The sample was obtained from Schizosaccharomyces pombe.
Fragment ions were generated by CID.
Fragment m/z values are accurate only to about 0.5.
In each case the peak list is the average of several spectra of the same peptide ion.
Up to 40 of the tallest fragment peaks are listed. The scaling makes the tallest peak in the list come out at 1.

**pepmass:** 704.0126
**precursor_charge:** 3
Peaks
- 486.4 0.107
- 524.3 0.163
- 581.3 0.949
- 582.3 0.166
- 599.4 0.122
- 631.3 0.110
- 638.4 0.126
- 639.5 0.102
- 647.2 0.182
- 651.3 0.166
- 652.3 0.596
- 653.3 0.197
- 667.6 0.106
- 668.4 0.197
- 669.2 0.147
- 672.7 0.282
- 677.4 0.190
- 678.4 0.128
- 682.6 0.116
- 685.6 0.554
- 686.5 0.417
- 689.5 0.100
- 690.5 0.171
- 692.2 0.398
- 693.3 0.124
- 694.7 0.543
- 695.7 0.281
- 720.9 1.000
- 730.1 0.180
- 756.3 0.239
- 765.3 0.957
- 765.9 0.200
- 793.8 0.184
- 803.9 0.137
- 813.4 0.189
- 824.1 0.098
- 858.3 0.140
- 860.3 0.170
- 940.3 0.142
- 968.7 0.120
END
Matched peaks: b5 = 486.4 | y4 = 524.3 | y5 = 581.3 | y5 iso1 = 582.3 | y6 = 652.3 | y6 iso1 = 653.3 | b14-H2O(2+) = 685.6 | b14(2+) = 694.7 | b15(2+) = 730.1 | b16(2+) = 765.3 | b19(2+) = 940.3 | b20(2+) = 968.7
Call: ASTILGQC[Carbamidomethyl]SPTVATAAGEYGR (0.90)
Mods: carbamidomethylation on C8
Calculated mass: 2109.0161 Da
Matched intensity: 45%
Protein match: Decaprenyl-diphosphate synthase subunit 1 (dps1, O43091)
Protein's organism: Schizosaccharomyces pombe